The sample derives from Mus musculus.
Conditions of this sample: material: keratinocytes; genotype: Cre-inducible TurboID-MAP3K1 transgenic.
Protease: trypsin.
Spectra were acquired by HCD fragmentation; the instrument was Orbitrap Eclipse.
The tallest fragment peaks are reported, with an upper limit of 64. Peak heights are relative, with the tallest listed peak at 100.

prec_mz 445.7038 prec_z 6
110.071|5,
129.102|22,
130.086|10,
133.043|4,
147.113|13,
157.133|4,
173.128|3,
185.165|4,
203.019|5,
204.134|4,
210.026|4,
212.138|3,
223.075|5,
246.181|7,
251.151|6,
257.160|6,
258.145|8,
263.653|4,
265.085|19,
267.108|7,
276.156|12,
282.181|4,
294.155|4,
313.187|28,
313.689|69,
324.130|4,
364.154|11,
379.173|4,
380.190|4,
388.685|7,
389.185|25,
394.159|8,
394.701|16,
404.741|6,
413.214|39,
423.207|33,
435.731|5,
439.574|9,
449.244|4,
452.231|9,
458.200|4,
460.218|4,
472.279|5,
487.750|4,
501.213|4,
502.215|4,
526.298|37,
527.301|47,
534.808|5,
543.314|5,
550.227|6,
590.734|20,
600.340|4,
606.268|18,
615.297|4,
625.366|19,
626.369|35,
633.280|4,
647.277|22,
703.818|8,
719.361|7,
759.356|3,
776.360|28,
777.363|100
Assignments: 147.113: y1 +K; 452.231: y8++; 487.750: y9++ +A; 294.155: b2 +(+57.02)-VH; 590.734: b9++; 394.159: b9+++; 647.277: b10++ +L; 703.818: b11++ +L; 130.086: y1-NH3; 129.102: a1; 110.071: immonium H; 133.043: immonium C(cam)
Proposed sequence: (+57.02)-VHKEC(+57.02)C(+57.02)HGDLLEC(+57.02)ADDRADLAK
Estimated confidence: long shot
Other candidates: VH(+57.02)KEC(+57.02)C(+57.02)HGDLLEC(+57.02)ADDRADLAK (long shot)
Too few site-determining ions to place the modification firmly.
Precursor neutral mass: 2668.179 Da